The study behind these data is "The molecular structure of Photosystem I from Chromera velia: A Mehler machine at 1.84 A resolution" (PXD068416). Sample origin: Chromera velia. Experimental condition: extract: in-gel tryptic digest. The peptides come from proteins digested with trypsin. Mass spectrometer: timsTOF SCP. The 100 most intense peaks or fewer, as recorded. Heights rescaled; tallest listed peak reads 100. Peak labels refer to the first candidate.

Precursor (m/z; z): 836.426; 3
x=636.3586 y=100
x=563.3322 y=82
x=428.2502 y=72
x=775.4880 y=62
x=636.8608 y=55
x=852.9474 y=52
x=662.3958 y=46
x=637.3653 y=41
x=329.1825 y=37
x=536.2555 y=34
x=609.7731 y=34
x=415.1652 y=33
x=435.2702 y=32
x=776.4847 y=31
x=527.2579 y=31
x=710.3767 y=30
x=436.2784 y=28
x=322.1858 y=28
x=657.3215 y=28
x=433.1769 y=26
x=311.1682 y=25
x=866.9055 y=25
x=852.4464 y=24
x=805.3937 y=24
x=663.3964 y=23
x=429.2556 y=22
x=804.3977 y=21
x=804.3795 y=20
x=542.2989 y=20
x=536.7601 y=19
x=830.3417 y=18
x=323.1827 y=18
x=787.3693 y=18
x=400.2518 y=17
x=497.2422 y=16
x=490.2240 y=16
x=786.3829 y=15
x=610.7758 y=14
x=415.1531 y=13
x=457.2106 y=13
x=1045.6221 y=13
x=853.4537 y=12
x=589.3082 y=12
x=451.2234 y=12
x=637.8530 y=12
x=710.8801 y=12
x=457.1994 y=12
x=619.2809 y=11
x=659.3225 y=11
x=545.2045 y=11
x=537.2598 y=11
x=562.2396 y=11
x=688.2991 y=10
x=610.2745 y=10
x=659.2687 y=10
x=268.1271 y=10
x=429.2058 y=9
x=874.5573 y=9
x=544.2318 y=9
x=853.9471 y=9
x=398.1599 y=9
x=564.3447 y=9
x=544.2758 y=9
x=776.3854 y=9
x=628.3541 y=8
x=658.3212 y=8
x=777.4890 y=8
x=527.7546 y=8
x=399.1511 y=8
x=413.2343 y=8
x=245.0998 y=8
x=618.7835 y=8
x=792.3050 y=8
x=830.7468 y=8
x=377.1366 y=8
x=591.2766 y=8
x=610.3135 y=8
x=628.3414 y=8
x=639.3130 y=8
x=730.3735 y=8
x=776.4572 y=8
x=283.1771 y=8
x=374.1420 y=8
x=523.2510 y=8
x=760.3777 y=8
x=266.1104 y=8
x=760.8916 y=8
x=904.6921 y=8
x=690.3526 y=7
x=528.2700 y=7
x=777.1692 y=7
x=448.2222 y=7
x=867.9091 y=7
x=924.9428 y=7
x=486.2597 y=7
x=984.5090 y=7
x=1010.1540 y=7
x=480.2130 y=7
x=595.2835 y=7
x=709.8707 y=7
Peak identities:
y2 322.19
y3 435.27
y4 563.33
y5 662.40
y6 775.49
y7 874.56
y9 1045.62
y11++ 636.36
y12++ 709.87
y15++ 852.45
b3 329.18
b4 428.25
b5 542.30
b6 657.32
b7 804.40
b3-H2O 311.17
b6-H2O 639.31
b7-H2O 786.38
b7-NH3 787.37
prec-NH3+++ 830.75
internal M[Oxidation]PE 374.14
internal PSTM[Oxidation] 433.18
internal PSTM[Oxidation]PE 659.27
b4 isotope 429.26
y11++ isotope 636.86
y11++ 2nd isotope 637.37
b6 isotope 658.32
y5 isotope 663.40
y6 isotope 776.48
y6 2nd isotope 777.49
Best hit: LSQVNDFPSTM[Oxidation]PEGNVIVQIFR
Match probability: 0.99
Modifications: oxidation on M11
Chemical formula: C111H175N29O35S
Calculated mass: 2506.2526 Da
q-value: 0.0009
Neutral mass: 2506.256 Da